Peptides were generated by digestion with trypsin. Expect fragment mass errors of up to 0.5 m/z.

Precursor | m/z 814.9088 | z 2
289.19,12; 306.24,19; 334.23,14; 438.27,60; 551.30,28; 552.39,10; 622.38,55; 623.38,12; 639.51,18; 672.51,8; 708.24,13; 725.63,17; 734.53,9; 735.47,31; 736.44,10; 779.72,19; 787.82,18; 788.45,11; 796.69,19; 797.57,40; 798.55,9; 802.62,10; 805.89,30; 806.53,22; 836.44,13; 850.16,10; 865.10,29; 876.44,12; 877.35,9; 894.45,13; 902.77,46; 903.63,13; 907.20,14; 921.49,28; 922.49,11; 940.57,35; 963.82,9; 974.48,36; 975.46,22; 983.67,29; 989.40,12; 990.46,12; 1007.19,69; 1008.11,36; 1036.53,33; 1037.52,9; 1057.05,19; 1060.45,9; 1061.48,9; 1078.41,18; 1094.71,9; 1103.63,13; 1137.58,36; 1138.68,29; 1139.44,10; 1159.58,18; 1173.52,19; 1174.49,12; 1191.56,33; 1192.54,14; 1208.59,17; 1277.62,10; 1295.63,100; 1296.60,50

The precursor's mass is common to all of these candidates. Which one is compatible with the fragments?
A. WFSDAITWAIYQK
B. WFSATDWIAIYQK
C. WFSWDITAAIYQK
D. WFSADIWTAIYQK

Candidate B: WFSATDWIAIYQK. Matched fragment ions of the b and y series: 9 for A, 15 for B, 10 for C and 10 for D.

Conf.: near certain, 99%
Annotated peaks: 1295.63 is y11, 438.27 is y3, 622.38 is y5, 1296.60 is y11 M+1, 1137.58 is y9, 1036.53 is y8, 1191.56 is b10, 735.47 is y6, 805.89 is p-H2O^2, 1138.68 is y9 M+1, 921.49 is y7, 551.30 is y4, 306.24 is a2, 1173.52 is b10-H2O, 1078.41 is b9, 1208.59 is y10, 334.23 is b2, 1192.54 is b10 M+1, 708.24 is b6, 894.45 is b7, 623.38 is y5 M+1, 1174.49 is b10-H2O M+1, 989.40 is b8-H2O, 876.44 is b7-H2O, 922.49 is y7 M+1, 552.39 is y4 M+1, 1277.62 is y11-H2O, 736.44 is y6 M+1, 1037.52 is y8 M+1, 1060.45 is b9-H2O